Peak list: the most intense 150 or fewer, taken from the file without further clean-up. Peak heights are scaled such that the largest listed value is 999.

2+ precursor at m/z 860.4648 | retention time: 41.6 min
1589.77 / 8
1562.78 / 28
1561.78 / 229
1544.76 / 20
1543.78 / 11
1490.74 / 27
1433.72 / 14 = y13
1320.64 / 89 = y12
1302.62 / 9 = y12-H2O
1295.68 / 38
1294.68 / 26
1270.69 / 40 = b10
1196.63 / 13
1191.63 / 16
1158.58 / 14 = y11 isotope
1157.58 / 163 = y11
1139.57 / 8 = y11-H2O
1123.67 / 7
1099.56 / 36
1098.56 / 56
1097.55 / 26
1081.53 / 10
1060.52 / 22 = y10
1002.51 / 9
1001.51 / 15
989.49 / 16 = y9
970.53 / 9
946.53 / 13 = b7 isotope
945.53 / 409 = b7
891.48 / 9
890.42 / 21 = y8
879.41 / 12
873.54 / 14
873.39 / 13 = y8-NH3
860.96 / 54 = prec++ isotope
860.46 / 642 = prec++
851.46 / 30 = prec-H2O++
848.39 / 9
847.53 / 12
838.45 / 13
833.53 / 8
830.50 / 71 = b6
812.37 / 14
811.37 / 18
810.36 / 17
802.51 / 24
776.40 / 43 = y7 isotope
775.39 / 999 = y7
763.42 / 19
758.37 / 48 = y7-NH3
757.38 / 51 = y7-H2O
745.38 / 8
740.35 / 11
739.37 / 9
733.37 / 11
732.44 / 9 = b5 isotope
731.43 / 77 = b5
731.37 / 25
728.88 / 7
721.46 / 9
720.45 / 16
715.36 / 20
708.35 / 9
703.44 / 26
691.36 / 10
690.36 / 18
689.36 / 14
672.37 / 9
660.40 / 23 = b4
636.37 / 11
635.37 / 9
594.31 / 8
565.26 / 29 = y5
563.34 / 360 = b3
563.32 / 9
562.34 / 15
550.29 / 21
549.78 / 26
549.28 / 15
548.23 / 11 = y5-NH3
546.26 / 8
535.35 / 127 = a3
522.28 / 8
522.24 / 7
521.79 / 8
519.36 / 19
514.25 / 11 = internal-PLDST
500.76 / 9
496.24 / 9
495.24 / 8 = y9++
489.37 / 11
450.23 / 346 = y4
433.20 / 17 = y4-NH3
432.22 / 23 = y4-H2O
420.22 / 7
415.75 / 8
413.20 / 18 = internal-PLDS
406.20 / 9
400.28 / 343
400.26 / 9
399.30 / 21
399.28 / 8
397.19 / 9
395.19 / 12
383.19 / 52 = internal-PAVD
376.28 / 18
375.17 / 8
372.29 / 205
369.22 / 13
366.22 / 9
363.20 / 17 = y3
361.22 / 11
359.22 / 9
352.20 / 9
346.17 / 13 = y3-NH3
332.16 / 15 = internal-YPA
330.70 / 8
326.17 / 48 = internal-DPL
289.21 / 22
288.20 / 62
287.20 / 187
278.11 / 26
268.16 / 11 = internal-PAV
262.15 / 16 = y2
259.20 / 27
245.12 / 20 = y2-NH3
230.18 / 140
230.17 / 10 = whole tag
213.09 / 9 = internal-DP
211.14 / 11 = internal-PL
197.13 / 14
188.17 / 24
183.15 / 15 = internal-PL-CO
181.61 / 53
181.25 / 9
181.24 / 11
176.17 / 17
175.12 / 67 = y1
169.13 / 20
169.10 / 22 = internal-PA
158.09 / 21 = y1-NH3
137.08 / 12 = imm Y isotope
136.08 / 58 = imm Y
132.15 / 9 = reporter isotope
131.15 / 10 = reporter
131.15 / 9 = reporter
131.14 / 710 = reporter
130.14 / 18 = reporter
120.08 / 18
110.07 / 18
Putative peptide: [TMT6plex]-GIYPAVDPLDSTSR
Match probability: 0.99
PTMs: a TMT 6/10/11-plex tag on the N-terminus
Formula: C73[13C]4H123N18[15N]O25
Calculated mass: 1718.9042 Da
Intensity explained: 67%
Protein match: ATP synthase subunit beta (atpD, P0ABB6)
Position in protein: 330-343
Species: Escherichia coli
Measured neutral mass: 1718.915 Da
Termini: one end was not made by the enzyme
Order not shown by the fragments: P8-L9

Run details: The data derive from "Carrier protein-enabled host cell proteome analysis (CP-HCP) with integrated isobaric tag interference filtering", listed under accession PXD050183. Sample: Escherichia coli. Sample conditions: strain: DH5-alpha; material: cell lysate digest; medium: LB broth. Protease: trypsin. These are HCD spectra acquired on Orbitrap Fusion.